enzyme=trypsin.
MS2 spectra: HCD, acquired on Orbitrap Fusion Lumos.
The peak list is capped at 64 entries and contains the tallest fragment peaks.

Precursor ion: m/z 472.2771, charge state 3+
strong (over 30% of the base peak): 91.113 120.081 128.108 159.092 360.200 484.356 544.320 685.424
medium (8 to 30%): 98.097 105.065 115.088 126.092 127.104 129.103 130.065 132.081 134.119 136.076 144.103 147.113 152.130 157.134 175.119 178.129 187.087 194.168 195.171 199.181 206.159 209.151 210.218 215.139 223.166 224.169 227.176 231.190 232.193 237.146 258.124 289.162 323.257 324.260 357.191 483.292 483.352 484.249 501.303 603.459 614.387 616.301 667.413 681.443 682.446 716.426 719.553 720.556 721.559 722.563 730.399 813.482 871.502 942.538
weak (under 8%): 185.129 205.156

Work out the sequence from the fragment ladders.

The 3+ precursor ion, m/z 472.2771, has neutral mass 1413.809 Da.

y ladder, starting at 19.018 for water plus a proton, read from the C-terminus:
y1 175.119: +156.101 = R
y2 289.162: +114.043 = N
y3 360.200: +71.038 = A
y5 544.320: +184.120 = maybe A + L/I; order not shown
y6 730.399: +186.079 = W
Delta (MH+ - last y): 684.42 = an unread stretch

The b ladder begins at 1.007 (a proton) and is read from the N-terminus:
b? 501.303: +500.296 = an unread stretch
b? 614.387: +113.084 = L/I
b? 685.424: +71.037 = A
b? 871.502: +186.078 = W
b? 942.538: +71.036 = A

The complement of y 360.200 lies 113.09 from b 942.538: L/I

What the steps support is <500.296>LAWALANR; they leave the rest open. I and L are not distinguished.

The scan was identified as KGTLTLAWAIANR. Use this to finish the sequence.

KGTLT accounts for the 500.296 gap (calc. 500.296).
Its calculated mass is 1413.809 Da, and the precursor gives 1413.809.

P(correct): 99%
Fragment matches: {"y1": 175.119, "y2": 289.162, "y3": 360.200, "y4^2": 237.146, "y5": 544.320, "y6": 730.399, "b5": 501.303, "b6": 614.387, "b7": 685.424, "b8": 871.502, "b9": 942.538, "y6-NH3^2": 357.191, "b5-H2O": 483.292, "b7-H2O": 667.413, "immonium W": 159.092}